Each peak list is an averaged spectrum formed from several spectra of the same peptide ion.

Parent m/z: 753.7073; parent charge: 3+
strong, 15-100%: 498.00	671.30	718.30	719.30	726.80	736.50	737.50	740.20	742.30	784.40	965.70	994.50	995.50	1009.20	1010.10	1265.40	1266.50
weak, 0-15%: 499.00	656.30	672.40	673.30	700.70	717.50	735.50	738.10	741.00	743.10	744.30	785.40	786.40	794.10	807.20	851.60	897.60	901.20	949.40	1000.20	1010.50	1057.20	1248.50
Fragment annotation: 671.30 (y6) | 784.40 (y7) | 897.60 (y8) | 994.50 (y9) | 498.00 (y9++) | 794.10 (y14++) | 851.60 (y15++) | 901.20 (y16++) | 965.70 (y17++) | 1009.20 (y18++) | 673.30 (b6) | 786.40 (b7) | 949.40 (b8) | 1265.40 (b11) | 1057.20 (b19++) | 656.30 (b6-NH3 or y12++) | 672.40 (y6 M+1) | 785.40 (y7 M+1) | 995.50 (y9 M+1) | 1266.50 (b11 M+1)
Possible sequences:
1. NKSEVDLYNSDPLIC[Carbamidomethyl]HAGVK, 99%
Modified residues: carbamidomethylation on C15
Chemical formula: C97H155N27O33S
Monoisotopic mass: 2258.1001 Da
Share of listed intensity explained: 59%
Protein: Monoglyceride lipase (Mgll, Q8R431)
Position in protein: 187-206
Order not shown by the fragments: N1-K2, N9-D11, C15-V19

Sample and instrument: The sample is from Rattus norvegicus. The fragments were produced by CID. Fragment tolerance: 0.5 m/z.